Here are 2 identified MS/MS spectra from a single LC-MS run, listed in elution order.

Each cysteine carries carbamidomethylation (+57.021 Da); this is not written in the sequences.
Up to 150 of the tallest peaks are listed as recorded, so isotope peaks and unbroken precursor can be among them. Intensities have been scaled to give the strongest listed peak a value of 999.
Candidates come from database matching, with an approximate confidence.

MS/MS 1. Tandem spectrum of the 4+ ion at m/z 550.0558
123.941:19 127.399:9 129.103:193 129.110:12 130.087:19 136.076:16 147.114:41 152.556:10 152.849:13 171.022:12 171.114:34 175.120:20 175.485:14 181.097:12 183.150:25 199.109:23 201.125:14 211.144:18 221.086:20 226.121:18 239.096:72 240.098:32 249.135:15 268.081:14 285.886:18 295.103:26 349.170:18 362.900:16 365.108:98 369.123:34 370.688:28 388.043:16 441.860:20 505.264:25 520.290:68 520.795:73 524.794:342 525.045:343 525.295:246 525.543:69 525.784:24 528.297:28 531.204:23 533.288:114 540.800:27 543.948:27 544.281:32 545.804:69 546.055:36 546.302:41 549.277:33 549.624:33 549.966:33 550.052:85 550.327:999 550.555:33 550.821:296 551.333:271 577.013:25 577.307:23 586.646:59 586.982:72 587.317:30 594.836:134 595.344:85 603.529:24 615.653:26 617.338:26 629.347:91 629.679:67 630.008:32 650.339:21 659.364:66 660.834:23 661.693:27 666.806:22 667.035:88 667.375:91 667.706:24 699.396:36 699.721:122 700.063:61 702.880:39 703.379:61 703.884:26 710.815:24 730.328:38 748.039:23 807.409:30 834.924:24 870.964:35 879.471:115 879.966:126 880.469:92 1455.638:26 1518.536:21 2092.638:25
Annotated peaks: 147.114 y1, 594.836 y11²⁺, 659.364 y12²⁺, 702.880 y13²⁺, 879.471 y16²⁺, 586.646 y16³⁺, 629.347 y17³⁺, 667.035 y18³⁺, 699.396 y19³⁺, 524.794 y19⁴⁺, 199.109 b2, 505.264 b9²⁺, 129.103 y1-H2O, 130.087 y1-NH3, 870.964 y16-NH3²⁺, 181.097 b2-H2O, 171.114 a2, 545.804 precursor-NH3⁴⁺, 525.045 y19⁴⁺ isotope, 525.295 y19⁴⁺ 2nd isotope, 525.543 y19⁴⁺ 3rd isotope, 546.055 precursor-NH3⁴⁺ isotope, 546.302 precursor-NH3⁴⁺ 2nd isotope, 586.982 y16³⁺ isotope, 587.317 y16³⁺ 2nd isotope, 629.679 y17³⁺ isotope, 630.008 y17³⁺ 2nd isotope, 667.375 y18³⁺ isotope, 667.706 y18³⁺ 2nd isotope, 703.379 y13²⁺ isotope, 703.884 y13²⁺ 2nd isotope, 879.966 y16²⁺ isotope, 880.469 y16²⁺ 2nd isotope
Match: TPIKPQQSESSASRPTLNKK 0.90
Theoretical neutral mass: 2196.1862 Da
Bonds covered: 8 of 19

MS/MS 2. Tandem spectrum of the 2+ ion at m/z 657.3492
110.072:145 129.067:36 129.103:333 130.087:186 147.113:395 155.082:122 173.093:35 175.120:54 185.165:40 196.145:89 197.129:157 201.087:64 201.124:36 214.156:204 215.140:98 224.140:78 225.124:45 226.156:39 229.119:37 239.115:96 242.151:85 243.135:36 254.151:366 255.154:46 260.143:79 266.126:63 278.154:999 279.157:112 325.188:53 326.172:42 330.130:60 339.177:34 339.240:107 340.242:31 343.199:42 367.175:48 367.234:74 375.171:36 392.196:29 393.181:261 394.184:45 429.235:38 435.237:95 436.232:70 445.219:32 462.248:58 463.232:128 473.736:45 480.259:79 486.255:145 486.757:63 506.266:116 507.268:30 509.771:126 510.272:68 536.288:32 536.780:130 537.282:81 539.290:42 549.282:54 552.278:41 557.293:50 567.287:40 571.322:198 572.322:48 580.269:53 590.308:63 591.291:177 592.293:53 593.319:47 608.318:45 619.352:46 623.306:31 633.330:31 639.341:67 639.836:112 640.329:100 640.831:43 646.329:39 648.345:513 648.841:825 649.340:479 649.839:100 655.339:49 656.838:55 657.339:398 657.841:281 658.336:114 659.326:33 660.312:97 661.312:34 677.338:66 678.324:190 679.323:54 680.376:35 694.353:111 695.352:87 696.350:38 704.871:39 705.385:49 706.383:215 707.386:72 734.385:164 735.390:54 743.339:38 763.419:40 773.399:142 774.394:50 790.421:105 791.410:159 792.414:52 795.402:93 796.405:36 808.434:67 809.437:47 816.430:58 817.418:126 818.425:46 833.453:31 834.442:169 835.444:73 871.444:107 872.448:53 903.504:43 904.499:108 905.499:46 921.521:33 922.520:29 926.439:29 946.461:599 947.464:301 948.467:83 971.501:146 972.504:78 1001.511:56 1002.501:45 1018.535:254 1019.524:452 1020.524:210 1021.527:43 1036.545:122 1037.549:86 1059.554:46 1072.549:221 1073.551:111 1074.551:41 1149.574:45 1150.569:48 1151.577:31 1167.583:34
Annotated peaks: 147.113 y1, 278.154 y2, 393.181 y3, 506.266 y4, 619.352 y5, 706.383 y6, 834.442 y7, 971.501 y8, 486.255 y8²⁺, 1072.549 y9, 536.780 y9²⁺, 593.319 y10²⁺, 242.151 b2, 343.199 b3, 480.259 b4, 608.318 b5, 808.434 b7, 921.521 b8, 1036.545 b9, 1167.583 b10, 129.103 y1-H2O, 130.087 y1-NH3, 260.143 y2-H2O, 375.171 y3-H2O, 816.430 y7-H2O, 817.418 y7-NH3, 224.140 b2-H2O, 225.124 b2-NH3, 325.188 b3-H2O, 326.172 b3-NH3, 462.248 b4-H2O, 463.232 b4-NH3, 590.308 b5-H2O, 591.291 b5-NH3, 677.338 b6-H2O, 678.324 b6-NH3, 339.177 b6-H2O²⁺, 790.421 b7-H2O, 791.410 b7-NH3, 903.504 b8-H2O, 904.499 b8-NH3, 1018.535 b9-H2O, 1019.524 b9-NH3, 509.771 b9-H2O²⁺, 1149.574 b10-H2O, 1150.569 b10-NH3, 214.156 a2, 648.345 precursor-H2O²⁺, 648.841 precursor-NH3²⁺, 197.129 int(LT-H2O), 201.124 int(SI), 215.140 int(LT), 229.119 int(IN[+0.9840]), 239.115 int(TH), 266.126 int(HQ), 367.175 int(THQ), 429.235 int(SIIN[+0.9840]), 110.072 immonium H, 279.157 y2 isotope, 394.184 y3 isotope, 486.757 y8²⁺ isotope, 507.268 y4 isotope, 510.272 b9-H2O²⁺ isotope, 537.282 y9²⁺ isotope, 592.293 b5-NH3 isotope, 649.340 precursor-NH3²⁺ isotope, 649.839 precursor-NH3²⁺ 2nd isotope, 679.323 b6-NH3 isotope, 707.386 y6 isotope, 792.414 b7-NH3 isotope, 809.437 b7 isotope, 818.425 y7-NH3 isotope, 835.444 y7 isotope, 905.499 b8-NH3 isotope, 922.520 b8 isotope, 972.504 y8 isotope, 1020.524 b9-NH3 isotope, 1021.527 b9-NH3 2nd isotope, 1037.549 b9 isotope, 1073.551 y9 isotope, 1074.551 y9 2nd isotope, 1151.577 b10-NH3 isotope
Match: QLTHQSIIN[+0.9840]MK 0.99
Theoretical neutral mass: 1312.6809 Da
Bonds covered: 10 of 10

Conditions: Taxonomy: Homo sapiens. The peptides come from proteins digested with trypsin. MS/MS fragmentation: HCD.